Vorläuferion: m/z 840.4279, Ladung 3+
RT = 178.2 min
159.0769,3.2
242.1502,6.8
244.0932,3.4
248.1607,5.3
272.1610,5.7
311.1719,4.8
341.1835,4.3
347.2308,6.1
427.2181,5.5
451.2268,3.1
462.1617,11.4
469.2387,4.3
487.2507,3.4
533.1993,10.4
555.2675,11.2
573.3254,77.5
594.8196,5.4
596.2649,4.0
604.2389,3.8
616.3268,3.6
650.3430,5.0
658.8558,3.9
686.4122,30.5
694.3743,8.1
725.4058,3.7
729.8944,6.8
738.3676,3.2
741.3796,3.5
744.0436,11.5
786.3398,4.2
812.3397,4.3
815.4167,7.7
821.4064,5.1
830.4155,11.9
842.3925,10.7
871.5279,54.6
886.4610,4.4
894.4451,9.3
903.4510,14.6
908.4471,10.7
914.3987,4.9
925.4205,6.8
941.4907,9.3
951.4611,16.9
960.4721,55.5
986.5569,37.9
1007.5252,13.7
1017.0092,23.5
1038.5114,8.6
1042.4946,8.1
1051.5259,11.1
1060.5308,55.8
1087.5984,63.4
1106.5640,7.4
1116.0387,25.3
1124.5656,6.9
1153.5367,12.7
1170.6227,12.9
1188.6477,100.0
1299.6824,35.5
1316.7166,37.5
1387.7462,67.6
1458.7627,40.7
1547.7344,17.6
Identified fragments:
y2 248.1607
y3 347.2308
y5 573.3254
y6 686.4122
y8 871.5279
y9 986.5569
y10 1087.5984
y11 1188.6477
y11 2+ 594.8196
y12 1316.7166
y12 2+ 658.8558
y13 1387.7462
y13 2+ 694.3743
y14 1458.7627
y14 2+ 729.8944
y16 2+ 903.4510
y17 2+ 960.4721
y18 2+ 1017.0092
y19 2+ 1060.5308
y20 2+ 1124.5656
b2 159.0769
b3 272.1610
b5 487.2507
y11-H2O 1170.6227
y12-NH3 1299.6824
y12-NH3 2+ 650.3430
y15-NH3 2+ 830.4155
y16-H2O 2+ 894.4451
y17-H2O 2+ 951.4611
y19-H2O 2+ 1051.5259
y20-NH3 2+ 1116.0387
b5-H2O 469.2387
int(LQ) 242.1502
int(NE) 244.0932
int(PEVT) 427.2181
int(NEW(diox)) 462.1617
int(NEW(diox)A) 533.1993
Match: SALQSINEW(diox)AAQTTDGKLPEVTK (90%)
Chemical formula: C108H175N29O40
Calculated monoisotopic mass: 2518.2551 Da
Mass error: +2.7 ppm
Explained intensity: 82%
Protein: Serpin H1 (SERPINH1, P50454)
Protein's organism: Homo sapiens
Residues the ladder does not order: S1-A2, E8-W9, G16-K17, P19-E20, T22-K23

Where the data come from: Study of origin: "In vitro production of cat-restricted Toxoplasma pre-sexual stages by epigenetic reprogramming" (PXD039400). Species in the dataset: Homo sapiens and Toxoplasma gondii RH. The sample: strain: RH AP2XII-1 mAID / AP2XI-2 mAID; material: infected human foreskin fibroblast cells; genotype: AP2XII-1 and AP2XI-2 conditional double knockdown (auxin-inducible degron); treatment: indole-3-acetic acid (AP2 depletion); time: 48 h; medium: DMEM with 10% fetal bovine serum. The sample was digested using trypsin. The mass spectrometer used for acquisition was Q Exactive HF.